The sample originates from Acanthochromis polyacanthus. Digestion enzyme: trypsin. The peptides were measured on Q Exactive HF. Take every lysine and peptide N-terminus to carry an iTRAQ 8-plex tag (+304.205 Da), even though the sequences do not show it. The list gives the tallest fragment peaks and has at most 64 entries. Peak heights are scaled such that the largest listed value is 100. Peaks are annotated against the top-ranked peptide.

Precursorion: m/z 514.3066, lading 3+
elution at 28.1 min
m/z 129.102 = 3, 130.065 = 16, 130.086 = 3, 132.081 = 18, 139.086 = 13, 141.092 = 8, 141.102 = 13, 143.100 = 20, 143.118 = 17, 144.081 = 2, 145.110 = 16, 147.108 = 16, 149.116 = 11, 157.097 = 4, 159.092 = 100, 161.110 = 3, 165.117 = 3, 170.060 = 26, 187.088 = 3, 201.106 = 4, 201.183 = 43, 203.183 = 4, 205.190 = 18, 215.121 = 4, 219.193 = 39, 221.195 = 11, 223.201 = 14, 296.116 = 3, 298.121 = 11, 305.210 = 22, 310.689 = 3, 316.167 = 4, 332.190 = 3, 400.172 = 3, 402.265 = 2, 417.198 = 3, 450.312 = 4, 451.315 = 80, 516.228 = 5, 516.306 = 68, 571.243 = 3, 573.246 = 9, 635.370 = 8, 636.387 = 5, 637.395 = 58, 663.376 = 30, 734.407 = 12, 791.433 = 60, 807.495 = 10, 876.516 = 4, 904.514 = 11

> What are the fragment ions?
ion	m/z
y1 +K	451.315
y2 +W	637.395
y4 +GI	807.495
b1 +P	402.265
b2 +N	516.306
b3 +F	663.376
b4 +A	734.407
b5 +G	791.433
b6 +I	904.514
y2-NH3^2	310.689
a3	635.370
a6	876.516
imm. W	159.092
whole tag	305.210

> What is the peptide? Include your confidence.
PNFAGIWK (confidence 99%)

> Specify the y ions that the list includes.
y1, y2 and y4.